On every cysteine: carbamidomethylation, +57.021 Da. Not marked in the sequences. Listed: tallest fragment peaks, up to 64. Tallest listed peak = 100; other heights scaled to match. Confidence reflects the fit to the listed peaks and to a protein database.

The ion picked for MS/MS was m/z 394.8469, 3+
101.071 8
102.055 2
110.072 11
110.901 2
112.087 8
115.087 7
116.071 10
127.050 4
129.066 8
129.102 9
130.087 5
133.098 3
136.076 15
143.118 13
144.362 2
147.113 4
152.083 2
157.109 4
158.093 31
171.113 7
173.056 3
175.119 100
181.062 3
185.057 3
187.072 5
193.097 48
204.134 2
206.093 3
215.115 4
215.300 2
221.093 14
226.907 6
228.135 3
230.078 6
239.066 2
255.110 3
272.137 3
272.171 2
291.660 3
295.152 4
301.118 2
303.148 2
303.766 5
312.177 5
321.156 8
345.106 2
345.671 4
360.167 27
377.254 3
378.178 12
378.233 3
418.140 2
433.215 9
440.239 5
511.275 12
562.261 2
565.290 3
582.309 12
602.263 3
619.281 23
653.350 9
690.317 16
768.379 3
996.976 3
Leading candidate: AGGDNDAAAQHR, almost certain, 99%
Modified residues: none
Elemental formula: C45H71N19O19
Error: +1.3 ppm
Share of listed intensity explained: 43%
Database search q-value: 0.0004
Residues the ladder does not order: A1-G2, G3-D4
What each peak is: y1 = 175.119; a3 = 158.093; y5 = 582.309; y4 = 511.275; imm. H = 110.072; y6 = 653.350; imm. R-NH3 = 112.087; a2 = 101.071; b2 = 129.066; int GGD = 230.078; y2 = 312.177; y3 = 440.239; y1-H2O = 157.109; y2-NH3 = 295.152; y5-NH3 = 565.290; y5++ = 291.660; y7 = 768.379; int DND = 345.106; b4 = 301.118

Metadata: The origin of the sample is Drosophila melanogaster. The protein sample was treated with trypsin for digestion. Fragmentation: HCD; instrument: Q Exactive.